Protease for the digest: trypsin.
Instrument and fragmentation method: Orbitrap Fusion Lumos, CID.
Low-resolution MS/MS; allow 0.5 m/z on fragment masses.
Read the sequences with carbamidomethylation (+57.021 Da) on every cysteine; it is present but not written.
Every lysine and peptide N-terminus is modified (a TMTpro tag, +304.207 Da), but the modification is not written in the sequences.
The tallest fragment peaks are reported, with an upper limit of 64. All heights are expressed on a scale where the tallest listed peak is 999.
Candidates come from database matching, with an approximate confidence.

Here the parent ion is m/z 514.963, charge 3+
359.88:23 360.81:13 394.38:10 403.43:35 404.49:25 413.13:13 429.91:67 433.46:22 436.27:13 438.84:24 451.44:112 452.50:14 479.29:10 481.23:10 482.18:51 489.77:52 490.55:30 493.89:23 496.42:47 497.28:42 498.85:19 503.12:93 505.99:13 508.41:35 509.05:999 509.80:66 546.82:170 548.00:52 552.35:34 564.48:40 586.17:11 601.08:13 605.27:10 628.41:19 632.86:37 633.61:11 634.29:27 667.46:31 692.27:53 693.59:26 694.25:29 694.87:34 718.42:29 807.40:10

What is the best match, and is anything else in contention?
NWLSADTK
ID confidence: 98%
Next best: n/a

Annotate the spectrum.
451.44  y1
452.50  y1 M+1
509.05  precursor-18^3
546.82  b7^2
552.35  y2
667.46  y3
718.42  b3

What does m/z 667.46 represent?
Identity of m/z 667.46: y3 - the last 3 residues (DTK), charge 1+.

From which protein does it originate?
Anillin (ANLN, Q9NQW6), residues 1085 to 1092.

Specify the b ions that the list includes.
b3 and b7.

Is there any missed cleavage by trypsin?
There are none.